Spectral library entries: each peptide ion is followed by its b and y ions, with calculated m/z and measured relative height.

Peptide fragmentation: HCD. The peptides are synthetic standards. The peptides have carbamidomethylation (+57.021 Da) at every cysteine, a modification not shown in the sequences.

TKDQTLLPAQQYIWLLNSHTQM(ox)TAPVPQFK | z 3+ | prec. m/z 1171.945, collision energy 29
(230.1499,109) [b2]
(294.1812,74) [y2]
(345.1768,58) [b3]
(473.2354,78) [b4]
(519.2925,999) [y4]
(574.2831,59) [b5]
(687.3672,275) [b6]
(700.8532,53) [y12++]
(715.4138,273) [y6]
(786.4509,63) [y7]
(800.4512,693) [b7]
(900.4882,54) [b15++]
(1007.5144,90) [y17++]
(1034.5339,65) [y9]
(1145.5881,68) [y19++]
(1162.5925,64) [y10]
(1357.6917,838) [y23++]
(1387.7216,78) [b12]
(1400.6991,143) [y12]
(1498.2710,86) [b26++]
(1601.7740,67) [y14]

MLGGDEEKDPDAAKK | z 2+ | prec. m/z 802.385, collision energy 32
(147.1128,223) [y1]
(245.1318,197) [b2]
(275.2078,416) [y2]
(346.2449,173) [y3]
(417.2820,395) [y4]
(629.3617,999) [y6]
(651.8123,182) [y12++]
(680.3230,727) [y13++]
(732.2869,181) [b7]
(736.8650,363) [y14++]
(872.4836,153) [y8]
(975.4088,696) [b9]
(1258.5256,134) [b12]
(1329.5627,219) [b13]
(1359.6387,407) [y13]

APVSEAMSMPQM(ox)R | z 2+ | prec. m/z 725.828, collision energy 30
(169.0972,999) [b2]
(175.1190,103) [y1]
(268.1656,363) [b3]
(355.1976,228) [b4]
(484.2402,362) [b5]
(547.2657,884) [y4]
(555.2773,270) [b6]
(678.3062,241) [y5]
(686.3178,87) [b7]
(690.3094,121) [y12++]
(765.3382,584) [y6]
(773.3498,39) [b8]
(896.3787,524) [y7]
(967.4158,584) [y8]
(1096.4584,238) [y9]
(1183.4905,735) [y10]
(1282.5588,194) [y11]

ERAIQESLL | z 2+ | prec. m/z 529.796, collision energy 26
(132.1019,391) [y1]
(245.1860,259) [y2]
(286.1510,23) [b2]
(299.6690,25) [b5++]
(332.2180,26) [y3]
(357.1881,15) [b3]
(364.1903,102) [b6++]
(407.7063,360) [b7++]
(461.2606,16) [y4]
(464.2484,87) [b8++]
(470.2722,134) [b4]
(589.3192,18) [y5]
(598.3307,210) [b5]
(727.3734,329) [b6]
(814.4053,999) [b7]
(927.4894,807) [b8]